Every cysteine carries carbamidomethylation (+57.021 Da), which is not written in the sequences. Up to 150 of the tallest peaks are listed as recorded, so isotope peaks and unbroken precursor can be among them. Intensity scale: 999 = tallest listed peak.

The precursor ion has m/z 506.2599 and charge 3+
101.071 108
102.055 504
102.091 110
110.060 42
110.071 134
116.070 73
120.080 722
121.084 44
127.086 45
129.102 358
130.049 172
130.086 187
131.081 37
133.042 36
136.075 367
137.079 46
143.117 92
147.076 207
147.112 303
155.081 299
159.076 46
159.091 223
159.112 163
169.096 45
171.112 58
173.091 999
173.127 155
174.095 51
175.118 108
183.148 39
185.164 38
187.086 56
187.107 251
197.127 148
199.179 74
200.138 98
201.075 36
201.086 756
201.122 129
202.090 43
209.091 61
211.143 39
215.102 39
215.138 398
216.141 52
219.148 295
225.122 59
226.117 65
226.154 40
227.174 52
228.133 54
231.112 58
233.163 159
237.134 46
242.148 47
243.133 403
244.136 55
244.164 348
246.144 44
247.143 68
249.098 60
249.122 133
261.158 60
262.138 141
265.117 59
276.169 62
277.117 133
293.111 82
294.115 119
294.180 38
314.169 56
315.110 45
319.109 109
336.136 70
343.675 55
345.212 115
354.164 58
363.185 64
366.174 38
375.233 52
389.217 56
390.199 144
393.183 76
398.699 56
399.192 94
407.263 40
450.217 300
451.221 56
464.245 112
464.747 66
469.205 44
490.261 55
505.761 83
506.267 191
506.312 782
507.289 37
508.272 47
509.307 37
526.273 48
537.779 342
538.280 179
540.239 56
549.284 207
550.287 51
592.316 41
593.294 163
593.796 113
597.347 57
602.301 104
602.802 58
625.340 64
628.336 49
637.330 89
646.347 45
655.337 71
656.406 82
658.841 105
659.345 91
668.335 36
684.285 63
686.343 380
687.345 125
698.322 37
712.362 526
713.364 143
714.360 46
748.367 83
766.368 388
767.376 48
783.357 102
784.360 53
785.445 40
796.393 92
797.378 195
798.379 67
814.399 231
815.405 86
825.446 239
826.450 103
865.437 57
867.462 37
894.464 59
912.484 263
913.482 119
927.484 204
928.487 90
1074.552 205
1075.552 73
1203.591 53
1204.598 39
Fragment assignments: y1 147.112; y2 262.138; y3 363.185; y4 450.217; y5 549.284; y6 686.343; y6^2 343.675; y7 814.399; y8 927.484; y8^2 464.245; y9 1074.552; y9^2 537.779; y10 1203.591; y10^2 602.301; y11^2 658.841; b2 201.086; b3 314.169; y1-18 129.102; y1-17 130.086; y6-18 668.335; y7-18 796.393; y7-17 797.378; y7-18^2 398.699; y7-17^2 399.192; y10-18^2 593.294; a2 173.091; FLQ internal 389.217; LEF internal 390.199; FLQH internal 526.273; imm(Q) 101.071; imm(E) 102.055; imm(H) 110.071; imm(F) 120.080; imm(F) iso1 121.084; a2 iso1 174.095; b2 iso1 202.090; y4 iso1 451.221; y8^2 iso1 464.747; y9^2 iso1 538.280; y5 iso1 550.287; y10-18^2 iso1 593.796; y10^2 iso1 602.802; y11^2 iso1 659.345; y6 iso1 687.345; y7-17 iso1 798.379; y7 iso1 815.405; y8 iso1 928.487; y9 iso1 1075.552; y10 iso1 1204.598
Matches:
1. AELEFLQHVSTDK | very high, 99%
Modifications: none; Molecular formula: C67H105N17O23; Monoisotopic mass: 1515.7569 Da; Cleavages seen: 11 of 12; Residues the ladder does not order: A1-E2

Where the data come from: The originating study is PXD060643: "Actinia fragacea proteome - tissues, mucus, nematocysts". Derived from Actinia fragacea. Sample conditions: extract: SDT buffer protein extract, trypsin digest. Proteins were proteolysed with trypsin. Analysis was carried out on Q Exactive HF.